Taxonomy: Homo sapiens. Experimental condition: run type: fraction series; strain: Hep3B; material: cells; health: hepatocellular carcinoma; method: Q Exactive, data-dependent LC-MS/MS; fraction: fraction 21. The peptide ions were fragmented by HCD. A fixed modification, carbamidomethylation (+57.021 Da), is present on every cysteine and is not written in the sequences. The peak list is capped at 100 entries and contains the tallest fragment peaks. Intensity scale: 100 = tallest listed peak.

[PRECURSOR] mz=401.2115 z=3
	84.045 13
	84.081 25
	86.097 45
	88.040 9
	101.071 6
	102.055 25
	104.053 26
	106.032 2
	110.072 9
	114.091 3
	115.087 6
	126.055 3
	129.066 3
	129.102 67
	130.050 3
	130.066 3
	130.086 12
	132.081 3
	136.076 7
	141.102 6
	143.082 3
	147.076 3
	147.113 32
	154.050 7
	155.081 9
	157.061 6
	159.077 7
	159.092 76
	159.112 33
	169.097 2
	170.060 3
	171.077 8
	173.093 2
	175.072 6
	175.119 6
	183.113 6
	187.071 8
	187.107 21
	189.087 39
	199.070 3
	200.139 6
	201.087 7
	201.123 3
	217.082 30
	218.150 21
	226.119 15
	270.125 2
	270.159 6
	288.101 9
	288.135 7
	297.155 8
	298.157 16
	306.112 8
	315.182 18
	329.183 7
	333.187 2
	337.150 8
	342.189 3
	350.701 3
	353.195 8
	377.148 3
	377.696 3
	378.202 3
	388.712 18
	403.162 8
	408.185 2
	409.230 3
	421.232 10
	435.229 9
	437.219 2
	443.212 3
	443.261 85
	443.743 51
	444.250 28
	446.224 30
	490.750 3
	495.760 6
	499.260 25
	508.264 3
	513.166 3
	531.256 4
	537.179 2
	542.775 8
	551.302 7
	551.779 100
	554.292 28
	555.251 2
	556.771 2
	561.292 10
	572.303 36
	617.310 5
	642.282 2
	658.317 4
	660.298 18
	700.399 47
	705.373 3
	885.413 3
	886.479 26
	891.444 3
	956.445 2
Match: VSEWKEPQAK [near certain, 99%]
Formula: C54H84N14O17
Monoisotopic mass: 1200.6139 Da
Precursor error: -1.0 ppm
Share of listed intensity explained: 66%
Bonds covered: 8 of 9
Precursor neutral mass: 1200.613 Da
Interpreted peaks: y1 = 147.113, y2 = 218.150, y4 = 443.261, y5 = 572.303, y6 = 700.399, y6^2+ = 350.701, y7 = 886.479, y7^2+ = 443.743, y8^2+ = 508.264, y9^2+ = 551.779, b2 = 187.107, y1-H2O = 129.102, y1-NH3 = 130.086, y2-H2O = 200.139, y2-NH3 = 201.123, y3-NH3 = 329.183, y5-H2O = 554.292, y6-NH3^2+ = 342.189, y7-NH3^2+ = 435.229, y8-H2O^2+ = 499.260, y9-H2O^2+ = 542.775, b2-H2O = 169.097, a2 = 159.112, int(SE-CO) = 189.087, int(SE-H2O) = 199.070, int(SE) = 217.082, int(PQ) = 226.119, int(PQA) = 297.155, int(WK) = 315.182, int(SEW) = 403.162, int(SEWK) = 531.256, Imm-E-H2O = 84.045, Imm-K-NH3 = 84.081, Imm-Q = 101.071, Imm-E = 102.055, Imm-W = 159.092